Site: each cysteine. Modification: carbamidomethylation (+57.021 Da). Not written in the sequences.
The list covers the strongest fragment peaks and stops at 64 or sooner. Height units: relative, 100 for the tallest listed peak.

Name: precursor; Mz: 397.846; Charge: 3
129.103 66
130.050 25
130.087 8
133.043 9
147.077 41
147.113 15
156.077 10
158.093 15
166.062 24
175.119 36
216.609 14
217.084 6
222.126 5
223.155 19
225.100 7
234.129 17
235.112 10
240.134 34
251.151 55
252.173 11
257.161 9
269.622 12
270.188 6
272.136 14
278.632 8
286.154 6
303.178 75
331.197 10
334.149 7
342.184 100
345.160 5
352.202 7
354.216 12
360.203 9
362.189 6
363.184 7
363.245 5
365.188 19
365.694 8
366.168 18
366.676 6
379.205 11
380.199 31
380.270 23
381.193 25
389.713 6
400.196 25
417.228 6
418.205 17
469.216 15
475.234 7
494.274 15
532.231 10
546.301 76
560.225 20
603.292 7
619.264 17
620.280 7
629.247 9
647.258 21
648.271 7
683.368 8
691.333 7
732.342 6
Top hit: HQGHEQDGQR
Match probability: 90%
Modified residues: none
Calculated monoisotopic mass: 1190.5177 Da
Matched intensity: 15%
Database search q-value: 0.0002
Taxon: Dicentrarchus labrax
Explained peaks: y2 at 303.178, y1 at 175.119, y1-NH3 at 158.093, y3 at 360.203, y4 at 475.234, y5 at 603.292, y6++ at 366.676, y6 at 732.342, y2-NH3 at 286.154

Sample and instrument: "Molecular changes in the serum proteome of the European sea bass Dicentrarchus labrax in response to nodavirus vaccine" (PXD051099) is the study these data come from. Species sampled: Dicentrarchus labrax. Recorded for this sample: material: blood serum. enzyme=trypsin. Instrument of acquisition: Orbitrap Exploris 480.